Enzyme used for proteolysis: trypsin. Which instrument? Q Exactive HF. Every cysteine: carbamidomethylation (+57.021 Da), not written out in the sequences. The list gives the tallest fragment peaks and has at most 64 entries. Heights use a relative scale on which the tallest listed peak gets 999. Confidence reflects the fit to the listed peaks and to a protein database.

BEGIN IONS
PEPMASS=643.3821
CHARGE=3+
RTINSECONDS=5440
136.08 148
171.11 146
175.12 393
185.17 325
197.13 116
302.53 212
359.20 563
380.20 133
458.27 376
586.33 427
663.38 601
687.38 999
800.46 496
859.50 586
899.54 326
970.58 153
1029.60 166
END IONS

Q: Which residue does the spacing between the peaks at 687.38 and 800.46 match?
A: The gap comes to 113.08. The residue that fits is leucine or isoleucine (L/I), residue mass 113.08.

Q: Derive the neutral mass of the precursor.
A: Neutral mass: 1927.124 Da; formula: (m/z − 1.00728) × 3.

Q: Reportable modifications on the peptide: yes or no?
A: No, nothing to report.

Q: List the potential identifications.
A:
- LHELGLPVVAVLTQVPSR: 99%

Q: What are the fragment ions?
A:
- y1, 175.12
- y3, 359.20
- y4, 458.27
- y5, 586.33
- y6, 687.38
- y7, 800.46
- y8, 899.54
- y9, 970.58
- b3, 380.20
- b6, 663.38
- b8, 859.50
- b10, 1029.60
- int(LG), 171.11
- int(PV), 197.13

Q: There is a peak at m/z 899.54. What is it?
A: The ion y8 accounts for m/z 899.54: the last 8 residues (VLTQVPSR), charge 1+.

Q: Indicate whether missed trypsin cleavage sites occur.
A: No.

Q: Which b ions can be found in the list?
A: b3, b6, b8 and b10.

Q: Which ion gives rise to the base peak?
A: m/z 687.38 is assigned as y6, that is, the last 6 residues (TQVPSR), charge 1+.